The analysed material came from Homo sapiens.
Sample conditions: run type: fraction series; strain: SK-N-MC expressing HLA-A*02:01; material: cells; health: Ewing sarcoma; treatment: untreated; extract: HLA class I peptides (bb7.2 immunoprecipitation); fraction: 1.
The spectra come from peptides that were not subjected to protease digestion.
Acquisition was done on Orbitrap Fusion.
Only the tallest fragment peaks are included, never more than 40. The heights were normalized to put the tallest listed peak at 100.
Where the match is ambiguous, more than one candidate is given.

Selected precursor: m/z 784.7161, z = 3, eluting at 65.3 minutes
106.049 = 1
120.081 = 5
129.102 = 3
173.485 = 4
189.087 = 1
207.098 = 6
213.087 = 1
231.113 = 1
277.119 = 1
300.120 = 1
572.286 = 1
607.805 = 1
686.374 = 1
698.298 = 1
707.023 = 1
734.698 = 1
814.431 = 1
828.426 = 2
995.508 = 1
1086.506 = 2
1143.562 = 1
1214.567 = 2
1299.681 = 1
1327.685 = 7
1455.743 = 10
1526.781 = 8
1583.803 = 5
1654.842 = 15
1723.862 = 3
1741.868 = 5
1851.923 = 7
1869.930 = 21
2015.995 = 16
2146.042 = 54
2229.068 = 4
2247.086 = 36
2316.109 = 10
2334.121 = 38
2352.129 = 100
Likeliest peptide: KLSELDDRADALQAGASQFETS, confident, 99%
Chemical formula: C98H158N28O39 | Mass error: +1.0 ppm | Matched intensity: 78% | Backbone bonds with an ion: 12 of 21
Fragment annotation: 106.049 y1+ +S; 207.098 y2+ +T; 698.298 y6+; 686.374 b6+; 1143.562 b10+; 572.286 b10++; 607.805 b11++ +A; 1327.685 b12+ +L; 1455.743 b13+ +Q; 1526.781 b14+ +A; 1583.803 b15+ +G; 1654.842 b16+ +A; 1741.868 b17+ +S; 1869.930 b18+ +Q; 2146.042 b20+ +FE; 2247.086 b21+ +T; 189.087 y2-H2O+; 1723.862 b17-H2O+; 1851.923 b18-H2O+; 2229.068 b21-H2O+; 2352.129 precursor+; 277.119 int. FE; 120.081 immonium F